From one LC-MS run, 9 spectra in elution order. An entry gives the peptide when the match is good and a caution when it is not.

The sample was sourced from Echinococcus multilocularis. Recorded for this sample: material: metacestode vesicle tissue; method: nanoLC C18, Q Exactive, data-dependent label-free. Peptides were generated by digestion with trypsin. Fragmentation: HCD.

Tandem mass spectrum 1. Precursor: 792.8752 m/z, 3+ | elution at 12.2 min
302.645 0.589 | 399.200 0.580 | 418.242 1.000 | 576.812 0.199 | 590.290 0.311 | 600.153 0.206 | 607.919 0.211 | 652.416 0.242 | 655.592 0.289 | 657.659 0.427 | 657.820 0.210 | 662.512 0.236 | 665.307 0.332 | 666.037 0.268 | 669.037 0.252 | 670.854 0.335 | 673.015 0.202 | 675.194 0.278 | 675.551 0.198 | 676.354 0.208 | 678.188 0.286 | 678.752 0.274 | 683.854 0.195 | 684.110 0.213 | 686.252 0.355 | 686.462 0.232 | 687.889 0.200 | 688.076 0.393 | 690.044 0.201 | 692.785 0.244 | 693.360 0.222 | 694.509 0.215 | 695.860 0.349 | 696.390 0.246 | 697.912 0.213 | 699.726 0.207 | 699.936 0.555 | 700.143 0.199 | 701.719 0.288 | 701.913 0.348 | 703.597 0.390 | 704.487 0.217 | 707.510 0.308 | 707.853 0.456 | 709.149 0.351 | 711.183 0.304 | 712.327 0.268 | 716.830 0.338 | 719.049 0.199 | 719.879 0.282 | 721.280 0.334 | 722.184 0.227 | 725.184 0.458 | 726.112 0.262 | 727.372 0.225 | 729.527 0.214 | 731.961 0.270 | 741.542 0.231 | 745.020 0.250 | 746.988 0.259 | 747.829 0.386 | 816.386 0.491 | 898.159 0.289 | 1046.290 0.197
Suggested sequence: none found

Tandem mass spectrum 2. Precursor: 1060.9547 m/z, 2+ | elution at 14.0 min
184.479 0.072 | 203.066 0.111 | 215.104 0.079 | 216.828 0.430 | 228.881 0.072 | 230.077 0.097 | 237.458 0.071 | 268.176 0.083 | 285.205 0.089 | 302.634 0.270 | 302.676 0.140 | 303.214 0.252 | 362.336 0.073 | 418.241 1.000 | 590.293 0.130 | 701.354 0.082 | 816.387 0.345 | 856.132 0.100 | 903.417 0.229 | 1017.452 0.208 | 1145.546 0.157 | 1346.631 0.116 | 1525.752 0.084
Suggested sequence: no reliable match

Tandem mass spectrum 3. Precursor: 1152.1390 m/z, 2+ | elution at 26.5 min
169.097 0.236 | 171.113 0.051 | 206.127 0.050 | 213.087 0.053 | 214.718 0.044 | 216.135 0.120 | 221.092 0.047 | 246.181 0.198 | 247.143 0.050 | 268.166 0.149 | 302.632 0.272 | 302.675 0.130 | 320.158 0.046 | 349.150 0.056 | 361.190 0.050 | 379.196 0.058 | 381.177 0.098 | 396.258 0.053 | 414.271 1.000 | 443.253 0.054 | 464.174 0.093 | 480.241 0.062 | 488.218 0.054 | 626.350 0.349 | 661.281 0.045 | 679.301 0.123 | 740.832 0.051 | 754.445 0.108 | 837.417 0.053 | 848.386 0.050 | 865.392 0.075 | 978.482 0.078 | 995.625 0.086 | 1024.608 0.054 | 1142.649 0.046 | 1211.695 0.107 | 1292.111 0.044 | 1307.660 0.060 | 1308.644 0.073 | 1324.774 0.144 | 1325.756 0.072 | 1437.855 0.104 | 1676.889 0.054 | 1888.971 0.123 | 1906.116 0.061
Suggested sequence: not identified

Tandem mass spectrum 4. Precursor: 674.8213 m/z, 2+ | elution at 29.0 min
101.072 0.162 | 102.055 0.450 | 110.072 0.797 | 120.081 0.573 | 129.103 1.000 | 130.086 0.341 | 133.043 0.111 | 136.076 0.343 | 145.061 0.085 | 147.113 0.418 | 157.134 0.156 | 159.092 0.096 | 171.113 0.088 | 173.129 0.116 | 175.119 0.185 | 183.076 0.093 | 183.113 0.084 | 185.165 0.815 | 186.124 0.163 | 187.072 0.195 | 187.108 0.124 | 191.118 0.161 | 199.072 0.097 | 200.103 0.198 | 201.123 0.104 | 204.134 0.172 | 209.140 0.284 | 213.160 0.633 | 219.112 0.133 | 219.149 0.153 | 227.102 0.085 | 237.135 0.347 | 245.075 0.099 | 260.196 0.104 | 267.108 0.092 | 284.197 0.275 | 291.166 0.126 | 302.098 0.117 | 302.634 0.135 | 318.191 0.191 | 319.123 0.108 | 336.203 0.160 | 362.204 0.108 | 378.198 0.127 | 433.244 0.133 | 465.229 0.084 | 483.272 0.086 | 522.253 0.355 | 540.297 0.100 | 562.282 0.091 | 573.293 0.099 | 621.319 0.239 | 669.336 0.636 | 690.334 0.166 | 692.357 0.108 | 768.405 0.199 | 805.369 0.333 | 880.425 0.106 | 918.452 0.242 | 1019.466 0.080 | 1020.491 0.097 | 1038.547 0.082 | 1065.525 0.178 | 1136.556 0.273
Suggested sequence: unidentified

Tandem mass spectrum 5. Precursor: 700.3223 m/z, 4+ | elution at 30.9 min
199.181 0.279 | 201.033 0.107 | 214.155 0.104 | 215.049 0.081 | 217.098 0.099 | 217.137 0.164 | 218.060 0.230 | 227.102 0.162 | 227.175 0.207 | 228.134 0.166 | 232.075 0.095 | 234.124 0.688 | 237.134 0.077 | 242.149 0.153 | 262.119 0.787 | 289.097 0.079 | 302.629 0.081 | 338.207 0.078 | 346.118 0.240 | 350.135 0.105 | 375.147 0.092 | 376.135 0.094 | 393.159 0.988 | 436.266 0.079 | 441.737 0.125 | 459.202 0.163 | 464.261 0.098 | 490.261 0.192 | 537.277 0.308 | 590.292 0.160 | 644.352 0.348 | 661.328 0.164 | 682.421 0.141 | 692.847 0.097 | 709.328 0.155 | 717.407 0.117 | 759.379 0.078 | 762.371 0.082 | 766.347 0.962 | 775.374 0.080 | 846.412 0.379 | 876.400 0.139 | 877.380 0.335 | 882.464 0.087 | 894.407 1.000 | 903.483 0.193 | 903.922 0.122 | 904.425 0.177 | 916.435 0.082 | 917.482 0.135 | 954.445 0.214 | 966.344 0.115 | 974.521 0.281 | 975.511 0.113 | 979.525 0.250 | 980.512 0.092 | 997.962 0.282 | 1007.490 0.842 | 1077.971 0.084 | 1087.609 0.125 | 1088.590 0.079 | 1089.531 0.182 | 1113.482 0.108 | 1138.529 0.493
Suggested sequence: unknown

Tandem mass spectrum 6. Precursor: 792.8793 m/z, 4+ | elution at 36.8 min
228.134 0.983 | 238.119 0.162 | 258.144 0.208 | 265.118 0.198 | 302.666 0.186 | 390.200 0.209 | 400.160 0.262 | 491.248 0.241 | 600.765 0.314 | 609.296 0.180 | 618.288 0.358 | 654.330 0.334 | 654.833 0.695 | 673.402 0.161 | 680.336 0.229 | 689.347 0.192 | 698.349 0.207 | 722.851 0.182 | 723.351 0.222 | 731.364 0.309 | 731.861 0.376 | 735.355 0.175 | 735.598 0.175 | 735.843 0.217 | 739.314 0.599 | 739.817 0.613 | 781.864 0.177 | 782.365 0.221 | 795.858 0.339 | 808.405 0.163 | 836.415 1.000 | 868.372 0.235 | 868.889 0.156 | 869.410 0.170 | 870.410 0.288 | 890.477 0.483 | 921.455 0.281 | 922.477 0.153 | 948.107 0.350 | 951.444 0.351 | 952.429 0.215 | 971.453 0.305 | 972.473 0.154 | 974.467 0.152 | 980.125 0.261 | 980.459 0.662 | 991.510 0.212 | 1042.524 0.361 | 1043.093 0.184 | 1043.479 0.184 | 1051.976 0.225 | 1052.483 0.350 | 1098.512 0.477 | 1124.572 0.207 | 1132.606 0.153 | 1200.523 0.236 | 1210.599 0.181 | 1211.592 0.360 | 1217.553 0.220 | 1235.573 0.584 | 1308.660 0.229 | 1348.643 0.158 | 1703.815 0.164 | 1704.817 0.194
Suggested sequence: unidentified

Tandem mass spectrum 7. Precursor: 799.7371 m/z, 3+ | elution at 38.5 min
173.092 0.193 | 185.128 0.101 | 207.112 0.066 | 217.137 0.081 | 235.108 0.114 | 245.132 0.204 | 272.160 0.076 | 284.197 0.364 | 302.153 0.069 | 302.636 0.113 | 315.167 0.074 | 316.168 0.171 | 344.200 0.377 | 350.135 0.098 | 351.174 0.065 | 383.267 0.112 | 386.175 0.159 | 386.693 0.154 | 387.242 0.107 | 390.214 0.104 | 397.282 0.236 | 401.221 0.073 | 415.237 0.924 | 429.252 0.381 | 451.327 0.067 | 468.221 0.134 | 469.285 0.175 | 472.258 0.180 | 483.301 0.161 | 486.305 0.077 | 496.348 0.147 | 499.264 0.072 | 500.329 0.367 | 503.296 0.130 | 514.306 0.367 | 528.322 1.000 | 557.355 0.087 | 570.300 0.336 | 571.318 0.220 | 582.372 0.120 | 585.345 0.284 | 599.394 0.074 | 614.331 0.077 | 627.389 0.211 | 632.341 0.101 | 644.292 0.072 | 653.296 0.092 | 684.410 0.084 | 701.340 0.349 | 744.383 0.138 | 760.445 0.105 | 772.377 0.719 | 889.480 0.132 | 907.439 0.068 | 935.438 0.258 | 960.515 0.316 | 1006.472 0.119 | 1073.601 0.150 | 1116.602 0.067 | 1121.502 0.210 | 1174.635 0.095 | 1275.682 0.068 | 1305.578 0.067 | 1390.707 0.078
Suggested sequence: RGGDIAMAYADTTLAEKELGWK at M+1
Conf.: probable, 90%
Fragment matches: 316.168 [y_2-NH3] | 350.135 [int(YAD)] | 351.174 [b_7^2+] | 386.175 [b_4] | 386.693 [b_8^2+] | 390.214 [y_3] | 468.221 [b_9^2+] | 499.264 [b_5] | 503.296 [y_4] | 570.300 [b_6] | 614.331 [y_5-H2O] | 632.341 [y_5] | 653.296 [b_13-H2O^2+] | 701.340 [b_7] | 744.383 [a_8] | 760.445 [y_6] | 772.377 [b_8] | 889.480 [y_7] | 935.438 [b_9] | 960.515 [y_8] | 1006.472 [b_10] | 1073.601 [y_9] | 1121.502 [b_11] | 1174.635 [y_10] | 1275.682 [y_11] | 1305.578 [b_13-H2O] | 1390.707 [y_12]

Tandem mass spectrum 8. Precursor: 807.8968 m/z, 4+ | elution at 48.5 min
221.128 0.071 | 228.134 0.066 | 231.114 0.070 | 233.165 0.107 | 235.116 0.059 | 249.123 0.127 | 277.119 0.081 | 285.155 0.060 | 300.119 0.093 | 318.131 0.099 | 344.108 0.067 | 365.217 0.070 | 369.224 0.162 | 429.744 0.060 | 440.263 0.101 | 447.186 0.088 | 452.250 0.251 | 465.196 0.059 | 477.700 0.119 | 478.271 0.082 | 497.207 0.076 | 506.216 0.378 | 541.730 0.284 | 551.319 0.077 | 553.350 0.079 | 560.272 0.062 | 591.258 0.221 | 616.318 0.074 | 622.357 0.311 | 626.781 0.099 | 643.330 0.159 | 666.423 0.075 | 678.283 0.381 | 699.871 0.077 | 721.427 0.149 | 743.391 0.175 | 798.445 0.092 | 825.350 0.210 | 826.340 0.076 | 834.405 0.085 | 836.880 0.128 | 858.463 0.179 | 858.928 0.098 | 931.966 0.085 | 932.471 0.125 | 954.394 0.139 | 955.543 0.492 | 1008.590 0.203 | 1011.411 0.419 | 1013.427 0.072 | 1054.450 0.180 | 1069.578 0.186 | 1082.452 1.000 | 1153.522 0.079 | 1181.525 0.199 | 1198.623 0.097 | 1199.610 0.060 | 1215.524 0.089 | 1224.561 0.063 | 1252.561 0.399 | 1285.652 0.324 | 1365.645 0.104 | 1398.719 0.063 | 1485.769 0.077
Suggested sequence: no confident match

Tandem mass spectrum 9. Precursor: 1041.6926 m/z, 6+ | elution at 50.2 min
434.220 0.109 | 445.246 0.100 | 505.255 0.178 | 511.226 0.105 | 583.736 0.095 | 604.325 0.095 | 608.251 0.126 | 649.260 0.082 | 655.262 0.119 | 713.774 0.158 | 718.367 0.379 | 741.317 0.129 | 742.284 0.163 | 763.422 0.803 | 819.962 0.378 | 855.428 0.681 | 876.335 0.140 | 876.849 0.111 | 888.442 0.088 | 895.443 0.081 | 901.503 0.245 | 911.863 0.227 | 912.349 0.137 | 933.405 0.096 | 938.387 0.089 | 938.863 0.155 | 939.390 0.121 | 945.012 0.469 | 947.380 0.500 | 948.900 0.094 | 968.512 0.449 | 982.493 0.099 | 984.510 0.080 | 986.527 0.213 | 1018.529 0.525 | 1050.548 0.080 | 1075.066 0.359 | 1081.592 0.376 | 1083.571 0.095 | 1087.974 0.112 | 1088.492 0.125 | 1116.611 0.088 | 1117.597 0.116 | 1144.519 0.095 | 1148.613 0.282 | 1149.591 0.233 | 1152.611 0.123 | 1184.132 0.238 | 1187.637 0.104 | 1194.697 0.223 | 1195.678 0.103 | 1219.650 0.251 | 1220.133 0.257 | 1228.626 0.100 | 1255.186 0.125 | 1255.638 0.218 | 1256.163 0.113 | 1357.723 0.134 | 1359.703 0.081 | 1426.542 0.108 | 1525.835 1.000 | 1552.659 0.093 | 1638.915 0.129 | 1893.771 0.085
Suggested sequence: unassigned